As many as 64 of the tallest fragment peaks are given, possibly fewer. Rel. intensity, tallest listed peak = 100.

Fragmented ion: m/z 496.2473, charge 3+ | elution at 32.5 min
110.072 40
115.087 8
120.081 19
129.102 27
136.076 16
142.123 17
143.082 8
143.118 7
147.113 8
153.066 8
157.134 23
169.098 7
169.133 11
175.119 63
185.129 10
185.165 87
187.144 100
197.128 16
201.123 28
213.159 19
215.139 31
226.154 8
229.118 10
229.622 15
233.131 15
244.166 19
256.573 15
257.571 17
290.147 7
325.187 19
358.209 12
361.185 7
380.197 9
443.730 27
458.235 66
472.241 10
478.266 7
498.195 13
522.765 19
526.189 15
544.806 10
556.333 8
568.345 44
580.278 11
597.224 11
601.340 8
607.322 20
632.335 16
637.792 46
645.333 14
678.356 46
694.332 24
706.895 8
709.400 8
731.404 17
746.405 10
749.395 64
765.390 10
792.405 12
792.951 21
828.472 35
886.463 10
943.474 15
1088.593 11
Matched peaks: 110.072 imm(H); 120.081 imm(F); 175.119 y1; 185.165 a2; 213.159 b2; 290.147 y2; 361.185 int(AAFA); 443.730 y8 2+; 472.241 y9 2+; 522.765 y10 2+; 580.278 y11 2+; 607.322 y5; 637.792 y12 2+; 678.356 y6; 694.332 y13 2+; 749.395 y7; 943.474 y9
Top candidate: VLDDTGHAAFAVDR, 99%
PTMs: none | Theoretical neutral mass: 1485.7212 Da | Precursor error: -0.8 ppm | Share of listed intensity explained: 39% | Backbone bonds with an ion: 11 of 13 | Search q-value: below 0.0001 | From protein: Ferritin-like domain-containing protein (FRAAL6057, Q0RCZ3) | Residues: 142-155 | Taxon: Frankia alni | Stretches of unproven order: F10-V12

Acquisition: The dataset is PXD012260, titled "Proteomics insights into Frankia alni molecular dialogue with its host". The sample material stems from Frankia alni ACN14a. Digestion was done with trypsin. Acquisition instrument: Q Exactive.